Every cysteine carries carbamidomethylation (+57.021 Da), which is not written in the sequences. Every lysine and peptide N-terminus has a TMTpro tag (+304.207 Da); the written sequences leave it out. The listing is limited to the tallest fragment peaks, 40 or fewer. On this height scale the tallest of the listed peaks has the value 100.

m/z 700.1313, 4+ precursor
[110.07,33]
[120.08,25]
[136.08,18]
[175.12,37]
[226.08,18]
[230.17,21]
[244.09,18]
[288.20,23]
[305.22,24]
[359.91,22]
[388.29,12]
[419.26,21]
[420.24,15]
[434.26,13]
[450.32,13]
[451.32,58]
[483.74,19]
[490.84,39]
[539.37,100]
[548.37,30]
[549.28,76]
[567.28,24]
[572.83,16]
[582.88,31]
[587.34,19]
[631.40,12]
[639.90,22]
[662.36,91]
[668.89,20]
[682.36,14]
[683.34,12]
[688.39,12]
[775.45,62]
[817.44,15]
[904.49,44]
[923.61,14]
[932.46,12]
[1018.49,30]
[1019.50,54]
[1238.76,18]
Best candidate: EDILENEDEQNSPPKK - high, 99%
PTMs: only the fixed ones
Intensity explained: 53%
From protein: Sister chromatid cohesion protein PDS5 homolog B (PDS5B, Q9NTI5)
Organism: Homo sapiens
Neutral mass: 2796.496 Da
Peaks accounted for:
- y1, 451.32
- y3^2, 490.84
- y4^2, 539.37
- y4^3, 359.91
- y5^2, 582.88
- y6^2, 639.90
- b1, 434.26
- b2, 549.28
- b3, 662.36
- b4, 775.45
- b5, 904.49
- int EN-H2O, 226.08
- int EN, 244.09
- cleaved tag, 305.22

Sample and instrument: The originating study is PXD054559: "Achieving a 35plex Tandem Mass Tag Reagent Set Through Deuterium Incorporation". Species: Homo sapiens. Sample details: material: cells. The peptides come from proteins digested with trypsin. Ions fragmented via HCD.